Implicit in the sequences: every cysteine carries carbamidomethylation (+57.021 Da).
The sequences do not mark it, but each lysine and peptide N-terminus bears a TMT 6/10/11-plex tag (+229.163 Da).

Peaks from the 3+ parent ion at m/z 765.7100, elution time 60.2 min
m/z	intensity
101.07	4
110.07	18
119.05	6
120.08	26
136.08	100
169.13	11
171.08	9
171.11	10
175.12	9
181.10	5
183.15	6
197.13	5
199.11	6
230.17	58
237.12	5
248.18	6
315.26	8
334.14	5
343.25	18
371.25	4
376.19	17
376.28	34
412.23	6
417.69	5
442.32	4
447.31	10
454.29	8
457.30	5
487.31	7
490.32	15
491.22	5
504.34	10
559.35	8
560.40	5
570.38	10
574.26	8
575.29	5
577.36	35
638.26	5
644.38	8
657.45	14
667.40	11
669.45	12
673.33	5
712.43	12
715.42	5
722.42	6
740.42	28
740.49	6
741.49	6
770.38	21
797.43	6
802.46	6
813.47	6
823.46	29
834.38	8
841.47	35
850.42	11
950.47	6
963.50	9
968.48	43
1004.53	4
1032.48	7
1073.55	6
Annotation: 136.08 -> imm. Y, 230.17 -> tag ion, 968.48 -> y(9)-CH4SO, 577.36 -> b(3), 841.47 -> b(5), 823.46 -> b(5)-H2O, 740.42 -> b(4), 120.08 -> imm. F, 770.38 -> y(7)-CH4SO, 343.25 -> b(1), 376.19 -> y(3), 490.32 -> b(2), 712.43 -> a(4), 169.13 -> int. PV-CO, 171.11 -> int. PT-CO, 175.12 -> y(1), 834.38 -> y(7), 574.26 -> y(5)-CH4SO, 315.26 -> a(1), 559.35 -> b(3)-H2O, 1032.48 -> y(9), 722.42 -> b(4)-H2O, 813.47 -> a(5), 199.11 -> int. PT, 1073.55 -> b(7)-H2O, 491.22 -> y(4), 181.10 -> int. PT-H2O, 197.13 -> int. PV, 638.26 -> y(5), 417.69 -> y(7) 2+, 673.33 -> y(6)-CH4SO, 1004.53 -> b(6)
Best match: LFSYTYSTAPTPVM(ox)DNSR - firm
PTMs: oxidation on M14 | Chemical formula: C99[13C]4H156N23[15N]O33S | Theoretical neutral mass: 2294.1092 Da | Matched intensity: 68% | Bonds covered: 12 of 17 | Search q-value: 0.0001 | Protein: [Pyruvate dehydrogenase (acetyl-transferring)] kinase isozyme 4, mitochondrial (Pdk4, O70571) | Species: Mus musculus | Precursor neutral mass: 2294.108 Da

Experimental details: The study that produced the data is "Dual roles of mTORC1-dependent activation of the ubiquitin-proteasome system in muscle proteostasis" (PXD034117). The sample under study is from Mus musculus. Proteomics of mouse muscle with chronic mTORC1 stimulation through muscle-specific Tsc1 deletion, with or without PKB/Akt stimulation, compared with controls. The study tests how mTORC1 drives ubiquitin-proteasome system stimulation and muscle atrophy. Sample details: material: skeletal muscle. Cleavage enzyme: trypsin. MS instrument: Q Exactive HF.